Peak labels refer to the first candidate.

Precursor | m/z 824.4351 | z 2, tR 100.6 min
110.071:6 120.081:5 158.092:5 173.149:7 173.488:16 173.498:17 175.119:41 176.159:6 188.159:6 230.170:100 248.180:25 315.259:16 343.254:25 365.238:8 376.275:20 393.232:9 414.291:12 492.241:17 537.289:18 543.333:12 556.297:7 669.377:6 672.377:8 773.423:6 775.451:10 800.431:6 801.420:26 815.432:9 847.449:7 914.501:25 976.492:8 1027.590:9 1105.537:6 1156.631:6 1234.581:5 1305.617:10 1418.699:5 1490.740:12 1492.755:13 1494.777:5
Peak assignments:
y1-NH3 158.092
y1 175.119
whole tag 230.170
a1 315.259
b1 343.254
b2 414.291
y4 492.241
b3 543.333
b4 672.377
a5 773.423
b5 801.420
p-H2O++ 815.432
y7 847.449
b6 914.501
y8 976.492
b7 1027.590
y9 1105.537
b8 1156.631
y10 1234.581
y11 1305.617
Plausible peptides:
1. [+229.1629]-LAEQ[+0.9840]ELIETSER (confidence 99%)
Mods: a TMT 6/10/11-plex tag on the N-terminus and deamidation on Q4
Monoisotopic mass: 1646.8566 Da
Mass error: -0.6 ppm
Explained intensity: 63%
Backbone bonds with an ion: 9 of 11
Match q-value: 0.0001
Order not fixed by the main ion series: T9-E11

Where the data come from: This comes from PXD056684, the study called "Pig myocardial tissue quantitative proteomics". The sample under study is from Sus scrofa domesticus. Recorded for this sample: strain: Large White; material: myocardial tissue. The sample was digested using trypsin. Instrument used: Orbitrap Fusion. Fragmentation used: HCD.